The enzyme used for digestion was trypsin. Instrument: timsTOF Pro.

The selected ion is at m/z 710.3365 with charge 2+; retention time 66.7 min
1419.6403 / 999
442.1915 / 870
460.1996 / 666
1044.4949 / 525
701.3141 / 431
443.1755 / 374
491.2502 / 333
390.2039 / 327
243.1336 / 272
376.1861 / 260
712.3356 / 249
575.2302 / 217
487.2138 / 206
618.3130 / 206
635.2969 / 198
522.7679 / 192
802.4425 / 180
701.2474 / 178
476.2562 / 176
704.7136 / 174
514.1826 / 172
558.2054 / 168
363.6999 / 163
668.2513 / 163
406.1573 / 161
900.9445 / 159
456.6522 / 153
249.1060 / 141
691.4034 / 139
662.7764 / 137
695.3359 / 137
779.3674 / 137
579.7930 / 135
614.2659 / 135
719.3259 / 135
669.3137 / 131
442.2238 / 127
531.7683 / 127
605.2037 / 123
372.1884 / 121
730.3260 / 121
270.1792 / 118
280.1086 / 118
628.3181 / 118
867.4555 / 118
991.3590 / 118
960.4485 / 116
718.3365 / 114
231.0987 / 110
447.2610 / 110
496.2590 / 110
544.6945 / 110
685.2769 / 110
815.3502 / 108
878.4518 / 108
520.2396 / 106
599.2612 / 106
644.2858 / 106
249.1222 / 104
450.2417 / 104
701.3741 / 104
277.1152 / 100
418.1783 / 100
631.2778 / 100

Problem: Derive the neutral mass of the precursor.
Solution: Applying (m/z − 1.00728) × 2 yields 1418.658 Da.

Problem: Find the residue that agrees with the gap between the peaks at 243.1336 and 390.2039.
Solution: The match is phenylalanine (F): gap 147.0703, residue mass 147.0684.

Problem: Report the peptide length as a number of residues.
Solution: Residue count: 12.

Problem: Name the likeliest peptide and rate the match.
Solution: LEFEVVQDPNTE
Probability: 99%
Next best: none in contention

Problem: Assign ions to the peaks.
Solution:
- 249.1060: y2
- 460.1996: y4
- 575.2302: y5
- 243.1336: b2
- 390.2039: b3
- 618.3130: b5
- 960.4485: b8
- 231.0987: y2-H2O
- 442.1915: y4-H2O
- 443.1755: y4-NH3
- 558.2054: y5-NH3
- 685.2769: y6-H2O
- 372.1884: b3-H2O
- 376.1861: internal FEV
- 406.1573: internal EFE

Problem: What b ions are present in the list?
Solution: b2, b3, b5 and b8.

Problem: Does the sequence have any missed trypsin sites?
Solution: Count: 0.

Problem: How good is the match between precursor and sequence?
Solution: The calculated m/z comes out at 710.3355, for an error of +1.3 ppm.